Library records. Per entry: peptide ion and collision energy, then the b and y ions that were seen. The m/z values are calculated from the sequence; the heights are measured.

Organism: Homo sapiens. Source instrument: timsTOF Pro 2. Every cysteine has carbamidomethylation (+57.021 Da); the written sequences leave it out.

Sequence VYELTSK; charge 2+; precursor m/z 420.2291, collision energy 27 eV
1. 234.145|39 y2
2. 335.193|96 y3
3. 392.182|47 b3
4. 448.277|34 y4
5. 577.319|37 y5
6. 740.383|100 y6

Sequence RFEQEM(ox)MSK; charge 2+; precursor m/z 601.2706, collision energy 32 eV
1. 234.145|78 y2
2. 304.177|69 b2
3. 433.219|100 b3
4. 561.278|56 b4
5. 690.321|81 b5
6. 837.356|85 b6
7. 968.396|67 b7
8. 1055.428|83 b8

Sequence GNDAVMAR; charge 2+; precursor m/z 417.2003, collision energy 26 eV
1. 287.099|21 b3
2. 358.136|29 b4
3. 377.197|100 y3
4. 476.265|83 y4
5. 547.302|48 y5
6. 662.329|46 y6

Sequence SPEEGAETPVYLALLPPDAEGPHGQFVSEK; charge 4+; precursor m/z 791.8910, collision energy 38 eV
1. 314.135|17 b3
2. 363.187|28 y3
3. 443.177|24 b4
4. 462.256|11 y4
5. 500.199|22 b5
6. 543.272|21 y10 2+
7. 571.236|19 b6
8. 609.324|27 y5
9. 643.312|23 y12 2+
10. 700.278|17 b7
11. 700.826|5 y13 2+
12. 737.383|15 y6
13. 749.352|57 y14 2+
14. 794.404|12 y7
15. 797.878|100 y15 2+
16. 801.326|30 b8
17. 854.420|52 y16 2+
18. 910.963|19 y17 2+
19. 946.481|25 y18 2+
20. 997.447|20 b10
21. 1028.516|12 y9
22. 1085.537|18 y10
23. 1160.511|21 b11
24. 1273.595|11 b12
25. 1285.617|10 y12

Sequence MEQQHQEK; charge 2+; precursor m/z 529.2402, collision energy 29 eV
1. 261.090|100 b2
2. 389.149|27 b3
3. 404.214|52 y3
4. 541.273|47 y4
5. 654.266|72 b5
6. 669.331|34 y5
7. 797.390|10 y6
8. 926.433|49 y7

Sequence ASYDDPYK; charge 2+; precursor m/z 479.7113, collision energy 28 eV
1. 310.176|35 y2
2. 407.229|100 y3
3. 437.167|5 b4
4. 522.256|24 y4
5. 637.283|95 y5
6. 800.346|59 y6
7. 812.310|10 b7
8. 887.378|39 y7

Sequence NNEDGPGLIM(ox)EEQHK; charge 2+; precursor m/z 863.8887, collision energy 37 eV
1. 358.136|100 b3
2. 473.163|41 b4
3. 530.184|71 b5
4. 541.273|20 y4
5. 670.315|36 y5
6. 817.351|80 y6
7. 930.435|78 y7

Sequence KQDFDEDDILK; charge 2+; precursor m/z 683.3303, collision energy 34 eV
1. 257.161|84 b2
2. 260.197|87 y2
3. 372.188|89 b3
4. 373.281|100 y3
5. 488.308|56 y4
6. 519.256|52 b4
7. 603.335|46 y5
8. 634.283|84 b5
9. 732.377|44 y6
10. 763.326|20 b6
11. 847.404|36 y7
12. 878.353|80 b7
13. 993.380|56 b8
14. 994.473|16 y8
15. 1106.464|16 b9
16. 1109.500|16 y9
17. 1219.548|34 b10
18. 1237.558|33 y10

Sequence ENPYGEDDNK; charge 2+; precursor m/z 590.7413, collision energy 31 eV
1. 244.093|46 b2
2. 261.156|27 y2
3. 376.183|49 y3
4. 491.210|22 y4
5. 620.252|34 y5
6. 677.274|100 y6
7. 690.273|39 b6
8. 840.337|41 y7
9. 937.390|25 y8
10. 1051.433|23 y9

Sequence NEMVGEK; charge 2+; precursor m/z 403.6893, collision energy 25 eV
1. 244.093|19 b2
2. 276.155|11 y2
3. 333.177|54 y3
4. 375.133|35 b3
5. 432.245|100 y4
6. 474.202|18 b4
7. 563.286|69 y5
8. 660.266|4 b6
9. 692.328|10 y6

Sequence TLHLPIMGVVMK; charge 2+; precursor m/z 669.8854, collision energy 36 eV
1. 352.198|86 b3
2. 377.222|100 y3
3. 465.282|37 b4
4. 533.312|15 y5
5. 664.352|35 y6
6. 863.481|15 b8
7. 874.489|20 y8
8. 962.549|18 b9
9. 987.573|15 y9
10. 1061.618|43 b10
11. 1192.658|40 b11

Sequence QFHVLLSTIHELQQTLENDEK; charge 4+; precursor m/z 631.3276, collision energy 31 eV
1. 276.155|36 y2
2. 369.719|91 b6 2+
3. 374.180|51 y6 2+
4. 391.182|63 y3
5. 413.193|72 b3
6. 505.225|27 y4
7. 512.262|56 b4
8. 625.346|37 b5
9. 634.268|100 y5
10. 653.351|59 b11 2+
11. 709.893|67 b12 2+
12. 738.430|35 b6
13. 742.355|49 y12 2+
14. 747.352|28 y6
15. 773.922|68 b13 2+
16. 798.897|36 y13 2+
17. 848.400|80 y7
18. 849.421|83 y14 2+
19. 949.479|28 y16 2+